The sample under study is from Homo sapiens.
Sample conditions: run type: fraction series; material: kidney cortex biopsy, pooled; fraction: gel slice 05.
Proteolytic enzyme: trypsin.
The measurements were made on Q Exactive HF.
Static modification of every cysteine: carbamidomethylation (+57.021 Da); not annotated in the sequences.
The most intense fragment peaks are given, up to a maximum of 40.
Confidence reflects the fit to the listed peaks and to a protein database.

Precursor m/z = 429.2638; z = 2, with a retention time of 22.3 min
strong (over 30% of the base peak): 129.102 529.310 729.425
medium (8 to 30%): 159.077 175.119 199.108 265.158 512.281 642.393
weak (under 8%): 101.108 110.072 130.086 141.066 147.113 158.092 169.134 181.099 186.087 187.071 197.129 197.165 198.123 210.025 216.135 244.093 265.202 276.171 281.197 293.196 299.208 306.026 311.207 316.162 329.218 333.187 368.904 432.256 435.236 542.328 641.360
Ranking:
1) KSIPVSAR	99%
Modified residues: none
Calculated mass: 856.5131 Da
Intensity explained: 67%
Cleavages seen: 6 of 7
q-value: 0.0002
From protein: Tenascin (TNC, P24821)
Residues: 700-707
Neutral mass: 856.513 Da
Order not shown by the fragments: S6-A7
Fragment annotation: 529.310 y(5); 729.425 y(7); 175.119 y(1); 642.393 y(6); 512.281 y(5)-NH3; 159.077 internal-SA; 199.108 b(2)-NH3; 265.158 y(5)++; 216.135 b(2); 198.123 b(2)-H2O; 432.256 y(4); 197.129 internal-PV; 329.218 b(3); 169.134 internal-PV-CO; 158.092 y(1)-NH3; 101.108 a(1); 316.162 y(3)-NH3; 141.066 internal-SA-H2O; 333.187 y(3); 311.207 b(3)-H2O